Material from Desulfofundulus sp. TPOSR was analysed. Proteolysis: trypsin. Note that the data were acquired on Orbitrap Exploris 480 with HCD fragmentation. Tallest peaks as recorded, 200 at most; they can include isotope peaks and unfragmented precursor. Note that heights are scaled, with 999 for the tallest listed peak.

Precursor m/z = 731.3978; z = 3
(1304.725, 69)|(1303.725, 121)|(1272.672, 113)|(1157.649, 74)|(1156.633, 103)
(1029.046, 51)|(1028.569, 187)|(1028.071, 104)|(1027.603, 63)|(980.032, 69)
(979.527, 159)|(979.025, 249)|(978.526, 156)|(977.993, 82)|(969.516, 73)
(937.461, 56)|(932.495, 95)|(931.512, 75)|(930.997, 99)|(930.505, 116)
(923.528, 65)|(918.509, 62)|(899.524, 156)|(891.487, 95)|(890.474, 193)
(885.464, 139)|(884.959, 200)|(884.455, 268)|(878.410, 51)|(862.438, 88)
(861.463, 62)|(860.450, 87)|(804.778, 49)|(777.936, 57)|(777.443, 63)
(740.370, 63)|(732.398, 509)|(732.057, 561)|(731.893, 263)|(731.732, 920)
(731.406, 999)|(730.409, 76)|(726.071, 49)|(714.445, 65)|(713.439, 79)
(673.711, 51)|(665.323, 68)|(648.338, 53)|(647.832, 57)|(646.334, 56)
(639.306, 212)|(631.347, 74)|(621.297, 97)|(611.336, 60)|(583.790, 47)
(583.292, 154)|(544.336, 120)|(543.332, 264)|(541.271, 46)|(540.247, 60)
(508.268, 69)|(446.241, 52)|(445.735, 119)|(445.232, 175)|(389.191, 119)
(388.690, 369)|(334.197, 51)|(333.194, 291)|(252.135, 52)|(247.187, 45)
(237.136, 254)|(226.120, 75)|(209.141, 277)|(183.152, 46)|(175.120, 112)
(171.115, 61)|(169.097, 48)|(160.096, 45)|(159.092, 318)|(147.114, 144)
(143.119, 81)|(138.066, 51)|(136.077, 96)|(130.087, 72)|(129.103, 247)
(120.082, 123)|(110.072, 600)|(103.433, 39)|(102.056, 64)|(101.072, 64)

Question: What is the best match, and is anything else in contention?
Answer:
#1 HVDSTVHLFEKWGLPIWK (99%)

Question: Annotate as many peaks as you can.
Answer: 110.072 (imm H), 388.690 (b_7 2+), 159.092 (imm W), 333.194 (y_2), 209.141 (a_2), 543.332 (y_4), 237.136 (b_2), 979.025 (y_16 2+ isotope), 129.103 (y_1-H2O), 639.306 (b_6), 1028.569 (y_17 2+ isotope), 445.232 (b_8 2+), 979.527 (y_16 2+ 2nd isotope), 899.524 (y_7), 978.526 (y_16 2+), 583.292 (b_10 2+), 147.114 (y_1), 120.082 (imm F), 1303.725 (y_10), 544.336 (y_4 isotope), 389.191 (b_7 2+ isotope), 445.735 (b_8 2+ isotope), 930.505 (b_16 2+), 1028.071 (y_17 2+), 1156.633 (y_9), 621.297 (b_6-H2O), 143.119 (int. GL-CO), 713.439 (y_6), 969.516 (y_16-H2O 2+), 130.087 (y_1-NH3), 1304.725 (y_10 isotope), 980.032 (y_16 2+ 3rd isotope), 714.445 (y_6 isotope), 102.056 (imm E), 777.443 (y_12 2+), 1027.603 (y_8), 740.370 (b_12 2+), 171.115 (int. GL), 540.247 (b_5), 446.241 (b_8 2+ 2nd isotope), 334.197 (y_2 isotope), 583.790 (b_10 2+ isotope), 160.096 (imm W isotope)

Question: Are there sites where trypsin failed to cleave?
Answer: The number of missed sites is 1: after K11.

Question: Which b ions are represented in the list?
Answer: b2, b5, b6, b7, b8, b10, b12 and b16.

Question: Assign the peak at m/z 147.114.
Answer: The m/z 147.114 peak is y_1, meaning the last residue (K), charge 1+.